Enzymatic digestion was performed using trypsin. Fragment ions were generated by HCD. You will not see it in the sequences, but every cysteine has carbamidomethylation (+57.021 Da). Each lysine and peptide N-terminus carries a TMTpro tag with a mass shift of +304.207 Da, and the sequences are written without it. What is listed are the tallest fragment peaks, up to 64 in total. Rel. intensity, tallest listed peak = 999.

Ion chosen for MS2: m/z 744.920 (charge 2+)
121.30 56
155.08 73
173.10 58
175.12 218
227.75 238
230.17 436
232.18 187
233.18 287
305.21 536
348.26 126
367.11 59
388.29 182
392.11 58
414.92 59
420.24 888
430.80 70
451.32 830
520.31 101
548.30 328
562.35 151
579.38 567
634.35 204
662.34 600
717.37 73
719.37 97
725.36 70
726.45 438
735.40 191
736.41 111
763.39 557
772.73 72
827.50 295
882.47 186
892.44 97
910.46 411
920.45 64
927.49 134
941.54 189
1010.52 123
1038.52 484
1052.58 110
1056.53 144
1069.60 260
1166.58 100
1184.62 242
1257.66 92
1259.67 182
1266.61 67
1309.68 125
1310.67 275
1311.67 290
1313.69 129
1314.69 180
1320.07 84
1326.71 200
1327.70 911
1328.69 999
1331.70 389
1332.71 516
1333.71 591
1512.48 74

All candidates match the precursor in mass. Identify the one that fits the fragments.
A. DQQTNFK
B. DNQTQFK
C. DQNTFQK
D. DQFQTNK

(C)

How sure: 0.99
Peaks accounted for: 451.32 -> y1; 579.38 -> y2; 726.45 -> y3; 827.50 -> y4; 941.54 -> y5; 1069.60 -> y6; 420.24 -> b1; 548.30 -> b2; 662.34 -> b3; 763.39 -> b4; 910.46 -> b5; 1038.52 -> b6; 562.35 -> y2-NH3; 1052.58 -> y6-NH3; 892.44 -> b5-H2O; 520.31 -> a2; 634.35 -> a3; 735.40 -> a4; 882.47 -> a5; 1010.52 -> a6; 736.41 -> prec-NH3²⁺; 305.21 -> whole tag